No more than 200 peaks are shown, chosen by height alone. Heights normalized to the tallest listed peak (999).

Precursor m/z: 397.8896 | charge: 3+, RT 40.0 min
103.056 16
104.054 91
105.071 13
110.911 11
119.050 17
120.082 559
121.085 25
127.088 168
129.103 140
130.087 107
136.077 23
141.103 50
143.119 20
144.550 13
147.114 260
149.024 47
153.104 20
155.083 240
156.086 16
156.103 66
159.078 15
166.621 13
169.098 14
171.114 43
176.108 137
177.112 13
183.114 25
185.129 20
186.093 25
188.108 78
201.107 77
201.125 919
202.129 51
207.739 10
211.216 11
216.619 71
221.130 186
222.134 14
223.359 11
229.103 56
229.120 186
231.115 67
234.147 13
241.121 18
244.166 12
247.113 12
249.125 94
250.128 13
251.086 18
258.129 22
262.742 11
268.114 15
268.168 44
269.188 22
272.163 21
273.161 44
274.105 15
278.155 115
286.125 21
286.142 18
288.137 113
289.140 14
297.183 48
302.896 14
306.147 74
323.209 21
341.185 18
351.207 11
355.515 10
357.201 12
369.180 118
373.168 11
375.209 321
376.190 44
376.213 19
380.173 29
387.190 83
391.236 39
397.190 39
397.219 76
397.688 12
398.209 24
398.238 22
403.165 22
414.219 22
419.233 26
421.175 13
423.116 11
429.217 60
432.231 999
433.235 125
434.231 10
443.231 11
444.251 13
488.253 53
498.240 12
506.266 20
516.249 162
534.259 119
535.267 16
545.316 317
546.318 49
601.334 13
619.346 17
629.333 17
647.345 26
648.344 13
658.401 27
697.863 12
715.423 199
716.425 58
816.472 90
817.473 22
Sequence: DIFTGLIGPMK
How sure: near certain
Alternative assignments: none close
Calculated monoisotopic mass: 1190.6369 Da
Mass error: +8.4 ppm
Bond coverage: 9 of 10
Protein match: Ceruloplasmin (CP, P00450)
Protein positions: 548-558
Precursor neutral mass: 1190.647 Da
Peak annotations: 432.231 = y4, 201.125 = a2, 120.082 = immonium F, 375.209 = y3, 545.316 = y5, 147.114 = y1, 155.083 = internal GP, 715.423 = y7, 221.130 = internal FT-CO, 229.120 = b2, 127.088 = internal GP-CO, 516.249 = b5-H2O, 129.103 = y1-H2O, 433.235 = y4 iso1, 534.259 = b5, 278.155 = y2, 288.137 = internal FTG-H2O, 130.087 = y1-NH3, 249.125 = internal FT, 104.054 = immonium M, 816.472 = y8, 188.108 = y3 2+, 201.107 = internal PM-CO, 306.147 = internal FTG, 216.619 = y4 2+, 231.115 = internal FT-H2O, 716.425 = y7 iso1, 229.103 = internal PM, 202.129 = a2 iso1, 546.318 = y5 iso1, 376.190 = b3, 268.168 = internal IGP, 273.161 = y5 2+, 171.114 = internal GL, 658.401 = y6, 419.233 = internal IFTG, 647.345 = b6, 121.085 = immonium F iso1, 414.219 = y4-H2O, 817.473 = y8 iso1, 272.163 = internal TGL, 286.125 = internal GPM, 143.119 = internal GL-CO, 506.266 = a5, 376.213 = y3 iso1, 629.333 = b6-H2O, 619.346 = a6, 156.086 = internal GP iso1, 535.267 = b5 iso1, 159.078 = internal TG, 289.140 = internal FTG-H2O iso1, 222.134 = internal FT-CO iso1, 648.344 = b6 iso1, 250.128 = internal FT iso1, 357.201 = y3-H2O

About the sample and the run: Source organism: Homo sapiens. Conditions of this sample: material: blood plasma; clinical group: obesity; extract: undepleted plasma digest. For digestion, trypsin was used. Fragmentation: HCD.